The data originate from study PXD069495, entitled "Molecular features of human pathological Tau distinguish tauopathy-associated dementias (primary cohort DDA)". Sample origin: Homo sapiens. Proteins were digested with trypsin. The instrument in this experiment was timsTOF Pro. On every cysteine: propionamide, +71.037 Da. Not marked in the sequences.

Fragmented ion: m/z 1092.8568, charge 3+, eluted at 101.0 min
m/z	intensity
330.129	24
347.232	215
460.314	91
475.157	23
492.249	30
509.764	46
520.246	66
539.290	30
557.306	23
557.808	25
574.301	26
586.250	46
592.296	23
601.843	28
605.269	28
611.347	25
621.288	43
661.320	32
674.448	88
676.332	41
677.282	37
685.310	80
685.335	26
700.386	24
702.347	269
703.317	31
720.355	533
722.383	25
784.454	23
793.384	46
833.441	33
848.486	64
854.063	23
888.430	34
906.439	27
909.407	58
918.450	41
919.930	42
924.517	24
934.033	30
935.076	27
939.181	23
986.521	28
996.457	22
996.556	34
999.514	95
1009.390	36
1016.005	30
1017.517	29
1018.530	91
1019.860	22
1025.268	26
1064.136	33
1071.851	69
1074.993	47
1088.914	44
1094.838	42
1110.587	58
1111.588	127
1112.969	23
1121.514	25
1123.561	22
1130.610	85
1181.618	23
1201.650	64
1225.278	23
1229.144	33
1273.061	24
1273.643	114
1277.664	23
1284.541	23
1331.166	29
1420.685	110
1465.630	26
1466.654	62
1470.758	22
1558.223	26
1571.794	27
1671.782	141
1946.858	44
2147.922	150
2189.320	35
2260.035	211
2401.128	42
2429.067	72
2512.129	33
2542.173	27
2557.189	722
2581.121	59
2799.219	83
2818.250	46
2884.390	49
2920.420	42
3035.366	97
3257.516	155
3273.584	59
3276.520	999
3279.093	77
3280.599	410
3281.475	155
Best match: QIDYTVPTVIAEEM[+15.9949]SYM[+15.9949]YDFCTLISIK, 0.98
Chemical formula: C147H226N30O48S3; Theoretical neutral mass: 3275.5328 Da; Mass error: +4.8 ppm; Matched intensity: 44%; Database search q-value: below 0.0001; Source protein: Transmembrane protein 106B (TMEM106B, Q9NUM4); Taxon: Homo sapiens; Neutral mass: 3275.549 Da
Peak labels: 347.232: y(3), 460.314: y(4), 674.448: y(6), 848.486: y(7), 1110.587: y(9), 1273.643: y(10), 1420.685: y(11), 909.407: y(14) 2+, 1946.858: y(15), 2260.035: y(18), 2557.189: y(21), 2920.420: y(24), 3035.366: y(25), 520.246: b(4), 621.288: b(5), 720.355: b(6), 918.450: b(8), 1017.517: b(9), 1130.610: b(10), 1201.650: b(11), 2429.067: b(20), 1121.514: y(18)-H2O 2+, 702.347: b(6)-H2O, 703.317: b(6)-NH3, 999.514: b(9)-H2O, 2799.219: b(23)-H2O, 492.249: a(4), 330.129: int AEE